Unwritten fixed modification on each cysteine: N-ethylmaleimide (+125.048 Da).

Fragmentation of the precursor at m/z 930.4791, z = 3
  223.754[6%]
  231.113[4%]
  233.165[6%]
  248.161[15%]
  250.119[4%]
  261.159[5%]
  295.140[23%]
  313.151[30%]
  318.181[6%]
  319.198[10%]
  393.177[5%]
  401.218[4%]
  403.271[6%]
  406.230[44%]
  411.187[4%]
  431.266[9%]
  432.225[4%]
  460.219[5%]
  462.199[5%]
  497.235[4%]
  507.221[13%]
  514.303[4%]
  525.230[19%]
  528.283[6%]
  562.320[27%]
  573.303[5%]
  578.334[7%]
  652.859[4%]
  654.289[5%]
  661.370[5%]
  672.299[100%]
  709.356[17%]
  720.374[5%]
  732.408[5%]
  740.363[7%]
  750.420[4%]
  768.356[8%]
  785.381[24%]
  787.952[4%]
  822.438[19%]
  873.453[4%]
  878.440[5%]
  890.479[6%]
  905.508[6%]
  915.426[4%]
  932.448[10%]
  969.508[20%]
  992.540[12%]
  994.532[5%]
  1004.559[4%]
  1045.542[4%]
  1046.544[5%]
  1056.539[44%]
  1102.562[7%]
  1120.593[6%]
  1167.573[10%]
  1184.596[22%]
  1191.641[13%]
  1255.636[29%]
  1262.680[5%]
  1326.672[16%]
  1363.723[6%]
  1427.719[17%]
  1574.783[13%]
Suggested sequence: (-17.03)-QTPTNFIFLGLFTAAQSFLM(+15.99)GVSATK [almost certain, 99%]
Elemental formula: C130H197N29O37S | Monoisotopic mass: 2788.4146 Da | Error: +0.3 ppm | Matched intensity: 87% | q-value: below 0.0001 | Protein's organism: Drosophila melanogaster | Precursor neutral mass: 2788.415 Da | Stretches of unproven order: Q1-T4, G21-V22, T25-K26
Fragment annotation:
233.17  internal FI-CO
248.16  y2
261.16  internal FI
295.14  internal PTN-H2O
313.15  internal PTN
318.18  internal FLG
319.20  y3
393.18  b4-H2O
406.23  y4
411.19  b4
431.27  internal IFLG
460.22  internal PTNF
497.24  a5
507.22  b5-H2O
525.23  b5
562.32  y6
573.30  internal PTNFI
654.29  b6-H2O
672.30  b6
709.36  y7
720.37  internal PTNFIF
768.36  b7-NH3
785.38  b7
822.44  y8
905.51  y9-CH4SO
915.43  b8-NH3
932.45  b8
969.51  y9
992.54  y10-CH4SO
1045.54  b9
1046.54  b9+i
1056.54  y10
1102.56  b10
1120.59  y11-CH4SO
1167.57  y11-NH3
1184.60  y11
1191.64  y12-CH4SO
1255.64  y12
1262.68  y13-CH4SO
1326.67  y13
1363.72  y14-CH4SO
1427.72  y14
1574.78  y15

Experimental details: Derived from Drosophila melanogaster. Proteins were digested with trypsin. Fragmentation by HCD; spectra measured on Q Exactive Plus.